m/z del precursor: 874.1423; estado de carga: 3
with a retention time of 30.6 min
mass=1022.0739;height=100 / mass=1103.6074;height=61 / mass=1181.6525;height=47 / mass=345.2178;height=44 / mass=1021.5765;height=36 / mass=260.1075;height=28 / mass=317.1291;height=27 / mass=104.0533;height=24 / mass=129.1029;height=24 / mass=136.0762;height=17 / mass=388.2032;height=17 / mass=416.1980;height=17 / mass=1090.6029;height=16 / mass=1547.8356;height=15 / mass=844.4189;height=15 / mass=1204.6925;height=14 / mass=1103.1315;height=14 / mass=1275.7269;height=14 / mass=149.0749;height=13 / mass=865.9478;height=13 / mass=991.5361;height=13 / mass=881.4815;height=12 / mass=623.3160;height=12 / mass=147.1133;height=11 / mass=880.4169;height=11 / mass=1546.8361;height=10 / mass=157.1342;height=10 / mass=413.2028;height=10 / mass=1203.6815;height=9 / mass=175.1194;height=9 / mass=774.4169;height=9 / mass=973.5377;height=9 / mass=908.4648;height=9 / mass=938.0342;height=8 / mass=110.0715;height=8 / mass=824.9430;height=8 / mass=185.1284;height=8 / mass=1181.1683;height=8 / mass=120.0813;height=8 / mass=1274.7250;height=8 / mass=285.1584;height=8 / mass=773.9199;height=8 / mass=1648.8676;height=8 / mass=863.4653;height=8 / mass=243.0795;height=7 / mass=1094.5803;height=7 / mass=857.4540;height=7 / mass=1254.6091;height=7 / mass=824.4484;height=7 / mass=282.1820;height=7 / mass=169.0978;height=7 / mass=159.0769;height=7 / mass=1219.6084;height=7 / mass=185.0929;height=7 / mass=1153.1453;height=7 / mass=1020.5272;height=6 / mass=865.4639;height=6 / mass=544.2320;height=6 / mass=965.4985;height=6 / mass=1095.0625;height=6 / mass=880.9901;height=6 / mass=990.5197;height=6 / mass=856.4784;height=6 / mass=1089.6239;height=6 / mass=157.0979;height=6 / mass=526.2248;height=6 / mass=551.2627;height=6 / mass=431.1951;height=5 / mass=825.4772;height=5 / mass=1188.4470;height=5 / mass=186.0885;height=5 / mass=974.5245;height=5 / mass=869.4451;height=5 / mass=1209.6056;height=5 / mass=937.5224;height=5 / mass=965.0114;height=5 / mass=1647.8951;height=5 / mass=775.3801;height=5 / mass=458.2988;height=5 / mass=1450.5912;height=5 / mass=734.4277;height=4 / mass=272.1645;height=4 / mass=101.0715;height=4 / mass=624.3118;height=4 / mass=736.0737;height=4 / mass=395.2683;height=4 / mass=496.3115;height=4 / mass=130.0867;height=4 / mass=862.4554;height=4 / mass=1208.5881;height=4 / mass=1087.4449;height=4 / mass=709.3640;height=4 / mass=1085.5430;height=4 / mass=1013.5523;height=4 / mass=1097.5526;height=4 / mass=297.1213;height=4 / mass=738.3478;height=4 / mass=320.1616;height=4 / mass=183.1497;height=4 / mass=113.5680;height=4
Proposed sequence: MQGVYPAIITPLKENKVDYDGLR, probability 99%
Modifications: none
Monoisotopic mass: 2619.3731 Da
Explained intensity: 35%
Backbone bonds with an ion: 14 of 22
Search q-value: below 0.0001
Taxon: Methanococcus maripaludis
Measured neutral mass: 2619.405 Da
Order taken from the database: M1-Q2, P6-A7, P11-K13, E14-N15, K16-V17, Y19-D20, G21-L22
Assignments: y3 at 345.2178, y18^2 at 1021.5765, b2 at 260.1075, b3 at 317.1291, M immonium at 104.0533, Y immonium at 136.0762, a4 at 388.2032, b4 at 416.1980, y13 isotope at 1547.8356, y5 at 623.3160, y13 at 1546.8361, y1 at 175.1194, y13^2 isotope at 774.4169, y14^2 isotope at 824.9430, internal QGV at 285.1584, y13^2 at 773.9199, b2-NH3 at 243.0795, y19-NH3^2 at 1094.5803, y14^2 at 824.4484, internal PAI at 282.1820, y8 at 965.4985, y15^2 at 880.9901, b18-H2O^2 at 990.5197, y16^2 at 937.5224, y14 at 1647.8951, Q immonium at 101.0715, internal PAII at 395.2683, internal PAIIT at 496.3115, y10 at 1208.5881, y6 at 738.3478, internal GVY at 320.1616

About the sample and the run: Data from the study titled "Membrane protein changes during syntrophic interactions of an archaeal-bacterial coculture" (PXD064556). The study's record names Nitratidesulfovibrio vulgaris str. Hildenborough and Methanococcus maripaludis S2. Proteins were proteolysed with trypsin. Which instrument and fragmentation? Orbitrap Exploris 480 and HCD.